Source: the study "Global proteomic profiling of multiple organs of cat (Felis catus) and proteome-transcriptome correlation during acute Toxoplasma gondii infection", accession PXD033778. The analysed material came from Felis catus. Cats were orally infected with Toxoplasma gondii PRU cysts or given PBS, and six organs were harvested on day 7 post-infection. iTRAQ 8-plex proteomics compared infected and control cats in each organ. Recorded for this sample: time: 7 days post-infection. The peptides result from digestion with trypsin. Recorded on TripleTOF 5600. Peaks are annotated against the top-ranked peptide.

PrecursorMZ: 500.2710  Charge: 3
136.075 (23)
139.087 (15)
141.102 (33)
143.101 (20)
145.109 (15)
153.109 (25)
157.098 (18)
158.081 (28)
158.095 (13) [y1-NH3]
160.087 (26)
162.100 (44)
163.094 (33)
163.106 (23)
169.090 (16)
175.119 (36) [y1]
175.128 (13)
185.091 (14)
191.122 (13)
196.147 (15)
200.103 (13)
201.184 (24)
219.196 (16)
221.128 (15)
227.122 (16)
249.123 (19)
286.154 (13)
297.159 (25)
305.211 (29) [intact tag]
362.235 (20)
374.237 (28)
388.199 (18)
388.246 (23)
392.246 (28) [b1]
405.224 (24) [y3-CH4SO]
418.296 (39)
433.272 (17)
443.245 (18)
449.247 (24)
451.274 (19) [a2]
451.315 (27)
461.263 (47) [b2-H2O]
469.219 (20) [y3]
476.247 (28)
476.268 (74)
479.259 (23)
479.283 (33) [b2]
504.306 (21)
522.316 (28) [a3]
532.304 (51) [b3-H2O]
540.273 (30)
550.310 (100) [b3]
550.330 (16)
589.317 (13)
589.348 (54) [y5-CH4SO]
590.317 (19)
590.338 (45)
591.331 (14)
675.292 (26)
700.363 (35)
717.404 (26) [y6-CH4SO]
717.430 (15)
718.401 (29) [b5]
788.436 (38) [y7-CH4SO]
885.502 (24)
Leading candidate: [iTRAQ8plex]-SSAPAQLAFM[Oxidation]R, probability 0.95
Matched intensity: 34%; Protein match: Fibronectin type-III domain-containing protein (HCFC1, A0ABI7VWJ8); Organism: Felis catus; Order not fixed by the main ion series: P4-A5, Q6-A8, F9-M10